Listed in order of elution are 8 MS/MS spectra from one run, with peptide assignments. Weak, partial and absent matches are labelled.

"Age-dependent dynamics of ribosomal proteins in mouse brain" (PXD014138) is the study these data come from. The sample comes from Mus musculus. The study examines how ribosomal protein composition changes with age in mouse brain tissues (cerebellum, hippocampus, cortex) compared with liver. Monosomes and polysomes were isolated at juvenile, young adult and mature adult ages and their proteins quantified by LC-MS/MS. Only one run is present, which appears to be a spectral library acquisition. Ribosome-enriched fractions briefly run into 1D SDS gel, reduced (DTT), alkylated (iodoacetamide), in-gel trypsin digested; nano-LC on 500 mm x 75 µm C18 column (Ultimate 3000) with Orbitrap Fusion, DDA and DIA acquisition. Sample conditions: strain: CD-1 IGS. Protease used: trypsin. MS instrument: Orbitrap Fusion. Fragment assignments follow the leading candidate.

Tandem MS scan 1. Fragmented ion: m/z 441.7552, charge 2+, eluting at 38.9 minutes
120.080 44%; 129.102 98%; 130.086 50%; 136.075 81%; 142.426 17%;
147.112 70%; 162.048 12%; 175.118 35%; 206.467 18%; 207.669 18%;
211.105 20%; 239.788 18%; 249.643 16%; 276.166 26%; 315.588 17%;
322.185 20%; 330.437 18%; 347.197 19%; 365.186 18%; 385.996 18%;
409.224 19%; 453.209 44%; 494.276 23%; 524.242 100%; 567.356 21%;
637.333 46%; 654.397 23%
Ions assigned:
b5 524.242
y1-18 129.102
y1 147.112
y1-17 130.086
b6 637.333
b4 453.209
y6 654.397
y5 567.356
int HAI 322.185
b2-18 211.105
Possible peptides:
  (+27.99)-VTSHAIVK (0.90)
Protein match: Neurofilament medium polypeptide (Nefm, P08553) | Observed mass: 881.496 Da

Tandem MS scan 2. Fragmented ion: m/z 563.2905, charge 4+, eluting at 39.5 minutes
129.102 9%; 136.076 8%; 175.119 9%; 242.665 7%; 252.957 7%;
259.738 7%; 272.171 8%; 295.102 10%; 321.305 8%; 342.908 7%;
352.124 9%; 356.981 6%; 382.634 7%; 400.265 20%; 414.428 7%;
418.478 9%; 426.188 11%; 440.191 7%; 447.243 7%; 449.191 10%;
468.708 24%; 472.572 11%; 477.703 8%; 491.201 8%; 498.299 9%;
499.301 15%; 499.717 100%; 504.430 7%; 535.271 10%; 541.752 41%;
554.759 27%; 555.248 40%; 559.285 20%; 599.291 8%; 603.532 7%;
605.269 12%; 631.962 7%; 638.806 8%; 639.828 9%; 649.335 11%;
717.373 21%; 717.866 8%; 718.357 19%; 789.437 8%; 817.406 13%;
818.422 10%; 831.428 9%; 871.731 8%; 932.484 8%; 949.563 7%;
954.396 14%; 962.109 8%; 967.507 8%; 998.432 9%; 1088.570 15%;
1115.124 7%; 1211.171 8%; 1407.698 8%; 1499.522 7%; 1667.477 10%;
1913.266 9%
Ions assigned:
y3 400.265
b7 718.357
b6 605.269
y9(2+) 535.271
b2 295.102
y7 831.428
b3 352.124
y1 175.119
y12-18(2+) 639.828
y2 272.171
y8 932.484
Possible peptides:
  (+27.99)-EHGPVGLVHVGAHTNTTDKPR (0.80)
  another sequence or form (0.20)
Observed mass: 2249.133 Da

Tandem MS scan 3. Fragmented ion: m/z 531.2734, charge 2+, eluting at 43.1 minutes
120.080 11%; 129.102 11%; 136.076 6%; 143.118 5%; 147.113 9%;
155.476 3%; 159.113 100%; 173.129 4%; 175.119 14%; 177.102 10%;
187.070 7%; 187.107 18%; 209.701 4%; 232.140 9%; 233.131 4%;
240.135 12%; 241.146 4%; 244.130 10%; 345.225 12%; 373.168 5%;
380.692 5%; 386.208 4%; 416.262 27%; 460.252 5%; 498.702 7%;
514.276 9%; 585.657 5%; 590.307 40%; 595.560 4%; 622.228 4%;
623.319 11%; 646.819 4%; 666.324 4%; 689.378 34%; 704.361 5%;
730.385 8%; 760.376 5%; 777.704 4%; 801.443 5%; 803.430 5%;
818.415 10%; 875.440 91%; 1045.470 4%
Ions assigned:
a2 159.113
y8 875.440
y5 590.307
y6 689.378
b2 187.107
y1 175.119
y3 345.225
y7 818.415
b3 244.130
y2 232.140
int GE 187.070
b4 373.168
Possible peptides:
  SVGEVM(+57.02)GIGR (0.70)
  another sequence or form (0.30)
Observed mass: 1060.532 Da

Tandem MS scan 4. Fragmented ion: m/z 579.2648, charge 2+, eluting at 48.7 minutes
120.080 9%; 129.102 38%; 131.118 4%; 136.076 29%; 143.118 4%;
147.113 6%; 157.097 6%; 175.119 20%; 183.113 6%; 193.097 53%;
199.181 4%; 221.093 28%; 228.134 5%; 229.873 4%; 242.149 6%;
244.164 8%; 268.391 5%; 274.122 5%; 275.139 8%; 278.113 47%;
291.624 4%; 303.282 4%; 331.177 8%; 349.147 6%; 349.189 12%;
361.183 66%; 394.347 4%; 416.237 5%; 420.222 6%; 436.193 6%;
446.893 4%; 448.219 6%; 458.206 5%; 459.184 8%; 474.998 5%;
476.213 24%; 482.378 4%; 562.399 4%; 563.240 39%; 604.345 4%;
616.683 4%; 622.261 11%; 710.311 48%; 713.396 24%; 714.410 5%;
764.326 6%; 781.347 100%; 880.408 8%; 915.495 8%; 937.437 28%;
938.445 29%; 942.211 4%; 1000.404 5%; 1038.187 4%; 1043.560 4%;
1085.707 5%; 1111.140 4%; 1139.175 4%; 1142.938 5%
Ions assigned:
y7 781.347
y3 361.183
a2 193.097
y6 710.311
b3 278.113
y5 563.240
int GV-28 129.102
imm. Y 136.076
y9+i 938.445
y9 937.437
b2 221.093
y4 476.213
y1 175.119
imm. F 120.080
y8 880.408
y4-17 459.184
a5 420.222
int GV 157.097
b5 448.219
y7-17 764.326
int GVA 228.134
Possible peptides:
  GYGVAFSS(+27.99)GER (0.90)
Protein match: Cytochrome P450 (Cyp2a5, Q91X75) | Observed mass: 1156.515 Da

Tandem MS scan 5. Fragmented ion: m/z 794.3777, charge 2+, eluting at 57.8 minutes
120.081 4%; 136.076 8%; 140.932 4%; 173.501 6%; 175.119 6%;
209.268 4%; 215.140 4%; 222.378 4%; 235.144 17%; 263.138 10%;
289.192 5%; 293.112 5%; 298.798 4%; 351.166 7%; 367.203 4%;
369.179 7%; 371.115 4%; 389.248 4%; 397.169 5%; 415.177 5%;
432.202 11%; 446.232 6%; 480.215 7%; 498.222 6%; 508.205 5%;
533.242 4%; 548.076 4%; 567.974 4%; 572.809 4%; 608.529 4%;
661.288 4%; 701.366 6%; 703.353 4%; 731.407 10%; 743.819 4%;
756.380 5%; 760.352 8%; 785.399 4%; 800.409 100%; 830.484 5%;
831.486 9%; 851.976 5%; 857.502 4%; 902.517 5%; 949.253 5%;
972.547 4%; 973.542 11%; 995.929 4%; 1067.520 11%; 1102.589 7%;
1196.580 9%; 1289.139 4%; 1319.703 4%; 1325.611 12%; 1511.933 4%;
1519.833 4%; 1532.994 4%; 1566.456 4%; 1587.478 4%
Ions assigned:
y7 800.409
a2 235.144
y12 1325.611
y3 432.202
y10 1067.520
b2 263.138
y11 1196.580
imm. Y 136.076
y1 175.119
int ED(-18.01)AV 397.169
y3-17 415.177
int YE 293.112
int LT 215.140
y4 533.242
y6 703.353
Possible peptides:
  VYEED(-18.01)AVPGLTPC(+57.02)R (0.85)
  another sequence or form (0.15)
Protein match: Cytochrome b-c1 complex subunit 1, mitochondrial (Uqcrc1, Q9CZ13) | Observed mass: 1586.741 Da

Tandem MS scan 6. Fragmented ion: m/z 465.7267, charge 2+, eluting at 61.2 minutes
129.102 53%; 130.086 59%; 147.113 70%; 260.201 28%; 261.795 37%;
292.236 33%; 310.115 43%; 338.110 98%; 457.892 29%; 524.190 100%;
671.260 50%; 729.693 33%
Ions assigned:
b4 524.190
b3 338.110
y1 147.113
y1-17 130.086
y1-18 129.102
b5 671.260
a3 310.115
Possible peptides:
  (+27.99)-DGHWFLK (0.80)
  another sequence or form (0.20)
Observed mass: 929.439 Da

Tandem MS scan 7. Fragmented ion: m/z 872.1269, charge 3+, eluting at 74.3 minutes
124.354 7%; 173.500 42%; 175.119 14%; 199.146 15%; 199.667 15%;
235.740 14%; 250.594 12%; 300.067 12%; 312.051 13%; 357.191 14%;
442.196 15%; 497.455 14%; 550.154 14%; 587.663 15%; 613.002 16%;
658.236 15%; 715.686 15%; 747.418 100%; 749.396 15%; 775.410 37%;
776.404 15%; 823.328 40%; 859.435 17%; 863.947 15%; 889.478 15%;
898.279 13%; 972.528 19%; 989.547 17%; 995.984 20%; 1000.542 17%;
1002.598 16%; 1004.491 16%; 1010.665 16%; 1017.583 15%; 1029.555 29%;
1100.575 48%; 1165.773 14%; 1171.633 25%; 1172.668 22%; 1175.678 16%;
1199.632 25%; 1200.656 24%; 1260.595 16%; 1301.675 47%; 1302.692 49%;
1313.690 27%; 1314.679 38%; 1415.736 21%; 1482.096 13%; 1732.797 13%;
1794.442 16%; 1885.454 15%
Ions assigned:
b10 1100.575
y12 1301.675
y6 775.410
b9 1029.555
b12 1313.690
b11 1199.632
y13 1415.736
b8 972.528
y19(2+) 1000.542
b7 859.435
b14(2+) 749.396
b17(2+) 863.947
y1 175.119
Possible peptides:
  IREESLMLGAVNPSTGALPFQS(+27.99)LR (0.30)
  another sequence or form (0.70)
Observed mass: 2613.359 Da

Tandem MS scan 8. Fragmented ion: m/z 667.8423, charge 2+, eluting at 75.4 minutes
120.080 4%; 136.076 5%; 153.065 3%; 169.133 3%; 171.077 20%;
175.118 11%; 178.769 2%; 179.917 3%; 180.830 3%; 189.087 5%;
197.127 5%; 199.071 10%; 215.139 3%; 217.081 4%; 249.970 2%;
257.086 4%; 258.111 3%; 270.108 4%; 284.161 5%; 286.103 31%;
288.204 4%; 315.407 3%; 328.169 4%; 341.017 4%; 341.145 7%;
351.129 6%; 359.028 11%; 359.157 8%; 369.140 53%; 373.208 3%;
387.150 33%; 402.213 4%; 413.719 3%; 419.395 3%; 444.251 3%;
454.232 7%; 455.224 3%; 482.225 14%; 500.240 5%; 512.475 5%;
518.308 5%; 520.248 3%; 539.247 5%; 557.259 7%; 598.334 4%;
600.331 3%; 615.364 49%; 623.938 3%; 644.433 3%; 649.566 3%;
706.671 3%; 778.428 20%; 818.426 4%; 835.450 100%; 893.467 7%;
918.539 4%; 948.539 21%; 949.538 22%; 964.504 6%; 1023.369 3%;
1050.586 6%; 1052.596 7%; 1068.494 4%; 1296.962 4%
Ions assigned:
y7 835.450
b4-18 369.140
y5 615.364
b4 387.150
b3 286.103
y8+i 949.538
y8 948.539
y6 778.428
b2 171.077
b5-18 482.225
y1 175.118
int DT-18 199.071
a4 359.157
b6 557.259
b6-18 539.247
y4 518.308
int PV 197.127
imm. Y 136.076
int DT-28 189.087
b5 500.240
y7-17 818.426
y2 288.204
y5-17 598.334
int DT 217.081
int PVM 328.169
y3-17 402.213
b2-18 153.065
int PV-28 169.133
int TI 215.139
a3 258.111
Possible peptides:
  (+27.99)-AADTIGYPVMIR (0.90)
Protein match: Carbamoyl-phosphate synthase [ammonia], mitochondrial (Cps1, Q8C196) | Observed mass: 1333.670 Da